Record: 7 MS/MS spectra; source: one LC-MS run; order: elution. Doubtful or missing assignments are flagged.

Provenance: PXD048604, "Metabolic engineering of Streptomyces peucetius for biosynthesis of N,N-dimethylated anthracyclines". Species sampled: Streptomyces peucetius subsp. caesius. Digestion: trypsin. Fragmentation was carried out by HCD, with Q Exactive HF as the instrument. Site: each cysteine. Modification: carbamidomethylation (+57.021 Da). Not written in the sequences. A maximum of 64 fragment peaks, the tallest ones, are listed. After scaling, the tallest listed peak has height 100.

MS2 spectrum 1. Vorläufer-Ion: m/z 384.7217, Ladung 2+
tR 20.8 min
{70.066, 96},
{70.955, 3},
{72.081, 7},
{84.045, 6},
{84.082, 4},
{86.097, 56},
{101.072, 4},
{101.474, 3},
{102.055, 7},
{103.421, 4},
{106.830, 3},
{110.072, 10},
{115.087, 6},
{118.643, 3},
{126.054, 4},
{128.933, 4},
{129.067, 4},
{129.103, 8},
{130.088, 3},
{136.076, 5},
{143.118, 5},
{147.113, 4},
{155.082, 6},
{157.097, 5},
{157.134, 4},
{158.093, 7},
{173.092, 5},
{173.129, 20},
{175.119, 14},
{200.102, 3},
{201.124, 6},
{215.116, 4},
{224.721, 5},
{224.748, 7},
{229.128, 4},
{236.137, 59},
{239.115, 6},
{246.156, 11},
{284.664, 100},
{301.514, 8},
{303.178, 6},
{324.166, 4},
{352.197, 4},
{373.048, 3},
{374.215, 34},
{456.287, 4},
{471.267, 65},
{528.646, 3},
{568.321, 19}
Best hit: LSPPAAGR, probability 75%; something else, probability 25%
Annotation: y1 at 175.119, y3 at 303.178, y4 at 374.215, y5 at 471.267, y5^2+ at 236.137, y6 at 568.321, y6^2+ at 284.664, b2 at 201.124, y1-NH3 at 158.093, y2-NH3 at 215.116, a2 at 173.129, internal-AG-CO at 101.072, internal-AG at 129.067, internal-AAG at 200.102, immonium P at 70.066, immonium L/I at 86.097

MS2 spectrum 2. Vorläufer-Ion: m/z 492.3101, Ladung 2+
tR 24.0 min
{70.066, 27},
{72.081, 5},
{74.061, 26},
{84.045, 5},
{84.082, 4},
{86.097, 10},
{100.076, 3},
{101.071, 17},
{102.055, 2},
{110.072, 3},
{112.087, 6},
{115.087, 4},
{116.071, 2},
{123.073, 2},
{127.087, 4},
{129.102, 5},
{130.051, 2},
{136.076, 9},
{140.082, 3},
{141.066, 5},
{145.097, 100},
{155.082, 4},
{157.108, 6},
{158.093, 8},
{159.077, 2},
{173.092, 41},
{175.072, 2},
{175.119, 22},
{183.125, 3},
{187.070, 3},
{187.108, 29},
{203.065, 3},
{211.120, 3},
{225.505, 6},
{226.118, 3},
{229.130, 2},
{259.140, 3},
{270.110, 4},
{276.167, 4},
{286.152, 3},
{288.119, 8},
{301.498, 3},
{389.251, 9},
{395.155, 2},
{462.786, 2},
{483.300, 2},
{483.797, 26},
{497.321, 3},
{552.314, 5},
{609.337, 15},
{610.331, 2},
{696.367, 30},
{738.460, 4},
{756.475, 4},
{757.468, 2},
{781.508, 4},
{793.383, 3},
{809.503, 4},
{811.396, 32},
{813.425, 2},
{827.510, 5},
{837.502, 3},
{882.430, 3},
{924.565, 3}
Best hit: RAAVVLAGAR, probability 90%
Chemical formula: C42H78N16O11
Precursor mass error: +2.1 ppm
Cleavages seen: 5 of 9
Annotation: y1 at 175.119, y8 at 756.475, y9 at 827.510, b5 at 497.321, b8 at 738.460, b9 at 809.503, y1-H2O at 157.108, y1-NH3 at 158.093, y2-NH3 at 229.130, y3-NH3 at 286.152, b2-NH3 at 211.120, a9 at 781.508, prec-H2O^2+ at 483.300, prec-NH3^2+ at 483.797, immonium V at 72.081, immonium L/I at 86.097, immonium R-NH3 at 112.087
Probable second peptide in the scan: TADSGYLTR, charge 2, m/z 492.24; its peaks: b2 at 173.092, y2 at 276.167, b3 at 288.119, y3 at 389.251, y4 at 552.314, y5 at 609.337, y6 at 696.367, y7 at 811.396, y8 at 882.430

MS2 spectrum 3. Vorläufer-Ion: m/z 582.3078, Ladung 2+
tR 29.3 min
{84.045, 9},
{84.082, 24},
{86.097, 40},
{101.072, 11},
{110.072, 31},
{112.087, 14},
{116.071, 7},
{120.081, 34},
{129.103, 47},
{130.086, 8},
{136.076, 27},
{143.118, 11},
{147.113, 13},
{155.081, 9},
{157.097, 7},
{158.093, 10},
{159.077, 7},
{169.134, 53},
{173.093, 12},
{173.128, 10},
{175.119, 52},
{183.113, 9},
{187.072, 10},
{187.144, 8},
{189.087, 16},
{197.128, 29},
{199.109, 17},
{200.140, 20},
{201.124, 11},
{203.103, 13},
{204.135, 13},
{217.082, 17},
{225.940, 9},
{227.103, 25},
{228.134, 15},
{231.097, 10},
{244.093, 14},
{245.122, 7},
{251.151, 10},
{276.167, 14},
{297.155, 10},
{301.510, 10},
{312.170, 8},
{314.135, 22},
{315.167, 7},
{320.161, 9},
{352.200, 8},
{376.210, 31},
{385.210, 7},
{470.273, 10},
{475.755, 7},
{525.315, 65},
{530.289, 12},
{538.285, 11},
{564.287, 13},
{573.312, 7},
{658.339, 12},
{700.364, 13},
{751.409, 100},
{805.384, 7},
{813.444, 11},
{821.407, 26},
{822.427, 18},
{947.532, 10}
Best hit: SEPVPEPVPGR, probability 65%; something else, probability 35%
Annotation: y1 at 175.119, y5 at 525.315, y7 at 751.409, y7^2+ at 376.210, y9 at 947.532, b2 at 217.082, b3 at 314.135, y1-NH3 at 158.093, y3-NH3 at 312.170, a2 at 189.087, immonium E-H2O at 84.045, immonium R-NH3 at 112.087

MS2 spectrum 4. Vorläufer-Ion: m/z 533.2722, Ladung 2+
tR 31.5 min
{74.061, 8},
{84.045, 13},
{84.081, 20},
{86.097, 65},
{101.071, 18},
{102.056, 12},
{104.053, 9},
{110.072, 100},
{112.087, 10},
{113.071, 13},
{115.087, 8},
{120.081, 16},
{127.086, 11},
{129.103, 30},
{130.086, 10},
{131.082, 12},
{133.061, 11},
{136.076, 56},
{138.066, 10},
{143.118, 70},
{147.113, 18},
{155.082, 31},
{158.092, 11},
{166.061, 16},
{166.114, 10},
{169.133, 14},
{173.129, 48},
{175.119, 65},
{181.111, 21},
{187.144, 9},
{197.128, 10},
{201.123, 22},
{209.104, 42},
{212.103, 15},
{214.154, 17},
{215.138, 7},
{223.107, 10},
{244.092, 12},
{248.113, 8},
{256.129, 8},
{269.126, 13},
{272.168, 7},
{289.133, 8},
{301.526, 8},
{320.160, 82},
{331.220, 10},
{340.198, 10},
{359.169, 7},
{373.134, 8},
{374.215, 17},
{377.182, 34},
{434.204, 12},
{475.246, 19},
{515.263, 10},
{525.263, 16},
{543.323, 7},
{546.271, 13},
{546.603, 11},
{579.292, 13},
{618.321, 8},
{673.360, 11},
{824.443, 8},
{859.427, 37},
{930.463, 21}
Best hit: unknown

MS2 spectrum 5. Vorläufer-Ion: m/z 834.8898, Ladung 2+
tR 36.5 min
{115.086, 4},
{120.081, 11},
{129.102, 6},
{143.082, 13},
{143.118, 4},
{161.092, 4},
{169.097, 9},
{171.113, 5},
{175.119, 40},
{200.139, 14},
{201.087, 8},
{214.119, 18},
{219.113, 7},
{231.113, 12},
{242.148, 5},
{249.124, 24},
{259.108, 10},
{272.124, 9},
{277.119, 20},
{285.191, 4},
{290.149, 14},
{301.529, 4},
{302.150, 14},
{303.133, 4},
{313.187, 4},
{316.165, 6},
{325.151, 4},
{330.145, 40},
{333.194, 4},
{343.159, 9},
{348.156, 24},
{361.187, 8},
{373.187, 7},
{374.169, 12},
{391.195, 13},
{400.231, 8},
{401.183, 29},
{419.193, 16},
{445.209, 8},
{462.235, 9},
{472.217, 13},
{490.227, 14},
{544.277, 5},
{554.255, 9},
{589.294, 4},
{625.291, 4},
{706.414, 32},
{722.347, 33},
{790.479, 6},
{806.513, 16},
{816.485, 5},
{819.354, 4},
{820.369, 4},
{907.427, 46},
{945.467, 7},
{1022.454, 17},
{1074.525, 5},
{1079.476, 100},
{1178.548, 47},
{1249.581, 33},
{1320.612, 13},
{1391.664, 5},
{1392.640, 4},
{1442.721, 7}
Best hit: unidentified

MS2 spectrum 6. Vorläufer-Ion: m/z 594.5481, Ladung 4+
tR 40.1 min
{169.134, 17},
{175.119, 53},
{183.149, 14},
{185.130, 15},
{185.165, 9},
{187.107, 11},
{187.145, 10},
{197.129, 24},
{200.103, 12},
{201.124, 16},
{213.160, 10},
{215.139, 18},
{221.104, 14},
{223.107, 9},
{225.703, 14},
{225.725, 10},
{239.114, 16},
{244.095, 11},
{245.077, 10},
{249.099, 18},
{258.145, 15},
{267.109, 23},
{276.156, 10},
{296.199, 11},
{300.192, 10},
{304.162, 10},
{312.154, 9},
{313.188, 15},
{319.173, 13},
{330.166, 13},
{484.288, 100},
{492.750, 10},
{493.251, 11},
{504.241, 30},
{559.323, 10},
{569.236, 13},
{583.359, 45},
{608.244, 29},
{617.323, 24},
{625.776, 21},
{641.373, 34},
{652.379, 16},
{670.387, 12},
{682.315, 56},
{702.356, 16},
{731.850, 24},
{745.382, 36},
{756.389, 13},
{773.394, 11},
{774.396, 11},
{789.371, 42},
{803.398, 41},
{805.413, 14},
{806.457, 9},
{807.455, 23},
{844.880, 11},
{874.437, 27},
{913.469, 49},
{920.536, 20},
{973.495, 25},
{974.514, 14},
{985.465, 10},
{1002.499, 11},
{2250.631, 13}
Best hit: RLVDVSQDVIIREEDCGTDR, probability 99%
Chemical formula: C96H163N31O37S
Precursor mass error: +3.6 ppm
Cleavages seen: 10 of 19
Protein: DNA-directed RNA polymerase subunit beta' (rpoC, A0ABY6I9X6)
Annotation: y1 at 175.119, y5 at 608.244, y9^2+ at 569.236, y10^2+ at 625.776, y11^2+ at 682.315, y12^2+ at 731.850, y13^2+ at 789.371, b4 at 484.288, b5 at 583.359, b6 at 670.387, b8 at 913.469, y14-NH3^2+ at 844.880, b6-H2O at 652.379

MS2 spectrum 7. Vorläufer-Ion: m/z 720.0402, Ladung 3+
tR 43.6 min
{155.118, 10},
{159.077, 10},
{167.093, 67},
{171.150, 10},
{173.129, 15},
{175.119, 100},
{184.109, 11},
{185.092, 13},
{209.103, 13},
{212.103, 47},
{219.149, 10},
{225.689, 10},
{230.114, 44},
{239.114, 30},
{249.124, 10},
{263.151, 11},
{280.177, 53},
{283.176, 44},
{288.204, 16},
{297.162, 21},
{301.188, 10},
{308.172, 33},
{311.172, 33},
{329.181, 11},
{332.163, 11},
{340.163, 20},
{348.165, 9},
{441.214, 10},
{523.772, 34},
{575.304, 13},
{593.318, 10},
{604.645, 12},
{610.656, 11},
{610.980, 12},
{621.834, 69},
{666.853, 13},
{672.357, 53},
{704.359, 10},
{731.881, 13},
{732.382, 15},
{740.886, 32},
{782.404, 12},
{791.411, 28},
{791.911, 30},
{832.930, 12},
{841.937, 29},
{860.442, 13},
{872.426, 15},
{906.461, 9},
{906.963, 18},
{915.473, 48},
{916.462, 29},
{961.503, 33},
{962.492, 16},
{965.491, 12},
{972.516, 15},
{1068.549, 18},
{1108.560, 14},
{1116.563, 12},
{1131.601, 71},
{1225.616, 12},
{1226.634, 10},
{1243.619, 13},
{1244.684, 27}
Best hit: AGTVFTTHTPVPAGIDRFDR, probability 99%
Chemical formula: C96H148N28O29
Precursor mass error: +1.0 ppm
Cleavages seen: 10 of 19
Protein: glycogen phosphorylase (glgP, A0ABY6IBX1)
Annotation: y1 at 175.119, y4 at 593.318, y4^2+ at 297.162, y9^2+ at 523.772, y11^2+ at 621.834, y12^2+ at 672.357, y13^2+ at 740.886, y14^2+ at 791.411, y15^2+ at 841.937, y16^2+ at 915.473, b3 at 230.114, b4 at 329.181, b9 at 916.462, y4-H2O at 575.304, y7-H2O at 860.442, y11-NH3 at 1225.616, y13-H2O^2+ at 731.881, y13-NH3^2+ at 732.382, y14-H2O^2+ at 782.404, y15-H2O^2+ at 832.930, y16-H2O^2+ at 906.461, y16-NH3^2+ at 906.963, b3-H2O at 212.103, b4-H2O at 311.172, a4 at 301.188, internal-GT at 159.077, internal-TH at 239.114, internal-FT at 249.124, internal-TTH at 340.163, y14^2+ isotope at 791.911